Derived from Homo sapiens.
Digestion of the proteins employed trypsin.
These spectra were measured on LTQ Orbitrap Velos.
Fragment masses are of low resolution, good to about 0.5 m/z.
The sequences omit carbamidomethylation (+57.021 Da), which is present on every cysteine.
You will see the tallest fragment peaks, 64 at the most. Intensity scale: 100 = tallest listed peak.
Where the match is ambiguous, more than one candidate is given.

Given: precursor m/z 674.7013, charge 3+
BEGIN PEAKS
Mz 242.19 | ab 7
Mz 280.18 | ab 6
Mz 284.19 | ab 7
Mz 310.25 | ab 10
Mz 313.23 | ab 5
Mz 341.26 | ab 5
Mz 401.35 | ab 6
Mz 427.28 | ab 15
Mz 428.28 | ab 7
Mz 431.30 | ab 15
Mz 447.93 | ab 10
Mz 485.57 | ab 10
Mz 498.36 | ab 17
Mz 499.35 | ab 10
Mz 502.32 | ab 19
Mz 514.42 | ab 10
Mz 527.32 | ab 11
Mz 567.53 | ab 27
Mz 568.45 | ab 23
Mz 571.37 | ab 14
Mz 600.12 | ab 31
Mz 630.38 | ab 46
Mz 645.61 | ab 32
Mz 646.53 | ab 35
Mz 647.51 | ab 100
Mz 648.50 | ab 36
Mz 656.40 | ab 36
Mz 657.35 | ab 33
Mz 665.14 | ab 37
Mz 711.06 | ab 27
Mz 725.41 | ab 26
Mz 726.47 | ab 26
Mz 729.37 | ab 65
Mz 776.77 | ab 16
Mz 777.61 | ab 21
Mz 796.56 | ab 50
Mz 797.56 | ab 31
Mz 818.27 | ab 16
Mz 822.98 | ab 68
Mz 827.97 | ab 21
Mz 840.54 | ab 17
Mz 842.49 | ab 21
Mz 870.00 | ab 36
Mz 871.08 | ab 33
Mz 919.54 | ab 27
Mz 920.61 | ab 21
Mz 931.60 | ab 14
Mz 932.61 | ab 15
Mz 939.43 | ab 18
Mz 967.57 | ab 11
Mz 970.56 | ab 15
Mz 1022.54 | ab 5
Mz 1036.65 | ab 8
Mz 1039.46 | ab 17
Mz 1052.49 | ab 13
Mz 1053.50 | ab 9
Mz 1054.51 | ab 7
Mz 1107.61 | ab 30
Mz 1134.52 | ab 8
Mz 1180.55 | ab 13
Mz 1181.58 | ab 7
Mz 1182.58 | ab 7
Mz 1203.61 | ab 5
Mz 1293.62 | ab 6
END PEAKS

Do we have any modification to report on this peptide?
Yes (a heavy SILAC label on R18).

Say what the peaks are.
284.19 -> y2 +VR(+10.01), 431.30 -> y3 +F, 502.32 -> y4 +A, 630.38 -> y5 +Q, 729.37 -> y6 +V, 842.49 -> y7 +L, 970.56 -> y8 +Q, 932.61 -> y16^2+, 600.12 -> b6, 939.43 -> b9 +EPL, 1052.49 -> b10 +I, 1180.55 -> b11 +Q, 1293.62 -> b12 +L, 796.56 -> b15^2+ +VQA, 870.00 -> b16^2+ +F, 919.54 -> b17^2+ +V, 647.51 -> y11^2+ or b12^2+, 1053.50 -> b10 iso1, 1181.58 -> b11 iso1

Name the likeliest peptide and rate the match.
ASPESQEPLIQLVQAFVR(+10.01)
Assignment confidence: confident
Next best: -

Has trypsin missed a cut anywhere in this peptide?
No missed sites.

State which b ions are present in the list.
b6, b9, b10, b11, b12, b15, b16 and b17.